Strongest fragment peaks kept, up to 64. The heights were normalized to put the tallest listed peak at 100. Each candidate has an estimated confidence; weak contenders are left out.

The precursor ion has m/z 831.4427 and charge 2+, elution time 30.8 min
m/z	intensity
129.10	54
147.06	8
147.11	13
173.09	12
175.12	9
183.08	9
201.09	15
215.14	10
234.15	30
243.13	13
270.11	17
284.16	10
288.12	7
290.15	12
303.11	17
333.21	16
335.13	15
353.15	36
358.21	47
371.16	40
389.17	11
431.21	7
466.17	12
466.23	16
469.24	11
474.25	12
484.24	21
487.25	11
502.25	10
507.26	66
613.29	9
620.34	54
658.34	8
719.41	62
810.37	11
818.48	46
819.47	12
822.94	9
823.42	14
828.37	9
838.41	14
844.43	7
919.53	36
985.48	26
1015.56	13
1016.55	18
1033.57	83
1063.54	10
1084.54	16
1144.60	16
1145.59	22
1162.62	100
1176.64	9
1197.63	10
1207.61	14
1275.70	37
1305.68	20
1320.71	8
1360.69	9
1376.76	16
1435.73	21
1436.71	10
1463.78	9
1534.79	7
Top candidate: KVDLSDSVFAIEPNK
Est. probability: 0.90
Modified residues: none | Calculated mass: 1660.8672 Da | Backbone bonds with an ion: 4 of 14 | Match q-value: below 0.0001 | Protein match: Large ribosomal subunit protein uL4 (rplD, F0REZ3) | Location: 16-30 | Species: Cellulophaga lytica | Order not fixed by the main ion series: K1-D6, S7-I11, P13-N14
Fragment assignments: 147.11 (y1), 358.21 (y3), 487.25 (y4), 658.34 (b6), 129.10 (y1-H2O), 469.24 (y4-H2O), 822.94 (prec-NH3²⁺)

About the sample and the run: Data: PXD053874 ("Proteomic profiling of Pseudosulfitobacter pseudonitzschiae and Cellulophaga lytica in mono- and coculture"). Organisms in this study: Cellulophaga lytica and Pseudosulfitobacter pseudonitzschiae. Sample conditions: material: cells from agar colonies; medium: RMAR agar (1.2% agar). Protein digestion was performed with trypsin. MS/MS on Orbitrap Exploris 480, fragmentation by HCD.